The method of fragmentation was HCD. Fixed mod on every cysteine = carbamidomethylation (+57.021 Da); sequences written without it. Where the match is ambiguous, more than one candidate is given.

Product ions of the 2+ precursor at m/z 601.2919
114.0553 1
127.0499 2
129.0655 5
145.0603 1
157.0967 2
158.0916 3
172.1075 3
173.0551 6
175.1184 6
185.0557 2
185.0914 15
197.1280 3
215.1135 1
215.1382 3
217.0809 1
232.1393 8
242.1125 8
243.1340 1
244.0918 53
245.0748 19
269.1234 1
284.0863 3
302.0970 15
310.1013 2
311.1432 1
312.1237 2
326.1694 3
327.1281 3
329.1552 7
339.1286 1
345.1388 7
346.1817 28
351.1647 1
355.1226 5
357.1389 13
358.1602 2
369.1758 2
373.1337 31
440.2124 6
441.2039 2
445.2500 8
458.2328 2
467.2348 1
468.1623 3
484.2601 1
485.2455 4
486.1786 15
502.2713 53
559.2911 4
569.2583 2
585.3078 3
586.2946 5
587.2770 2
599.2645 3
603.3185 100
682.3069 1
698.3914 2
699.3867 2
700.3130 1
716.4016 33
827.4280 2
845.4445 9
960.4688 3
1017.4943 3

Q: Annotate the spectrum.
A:
| m/z | ion |
|---|---|
| 114.0553 | b(1) |
| 129.0655 | AG internal |
| 145.0603 | GD-CO internal |
| 157.0967 | a(2) |
| 158.0916 | y(1)-NH3 |
| 173.0551 | GD internal |
| 175.1184 | y(1) |
| 185.0914 | b(2) |
| 197.1280 | IT-H2O internal |
| 215.1135 | y(2)-NH3 |
| 215.1382 | IT internal |
| 217.0809 | DE-CO internal |
| 232.1393 | y(2) |
| 242.1125 | b(3) |
| 243.1340 | EI internal |
| 244.0918 | AGD internal |
| 245.0748 | DE internal |
| 284.0863 | GDE-H2O internal |
| 302.0970 | GDE internal |
| 329.1552 | y(3)-NH3 |
| 339.1286 | b(4)-H2O |
| 346.1817 | y(3) |
| 357.1389 | b(4) |
| 358.1602 | DEI internal |
| 373.1337 | AGDE internal |
| 445.2500 | y(4) |
| 485.2455 | y(5)-NH3 |
| 486.1786 | b(5) |
| 502.2713 | y(5) |
| 585.3078 | y(6)-H2O |
| 586.2946 | y(6)-NH3 |
| 599.2645 | b(6) |
| 603.3185 | y(6) |
| 682.3069 | b(7)-H2O |
| 698.3914 | y(7)-H2O |
| 700.3130 | b(7) |
| 716.4016 | y(7) |
| 827.4280 | y(8)-H2O |
| 845.4445 | y(8) |
| 960.4688 | y(9) |
| 1017.4943 | y(10) |

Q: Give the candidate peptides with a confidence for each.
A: (+42.01)-AAGDEITGVNGR, probability 99%

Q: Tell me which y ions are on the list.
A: y1, y2, y3, y4, y5, y6, y7, y8, y9 and y10.

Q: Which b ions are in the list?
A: b1, b2, b3, b4, b5, b6 and b7.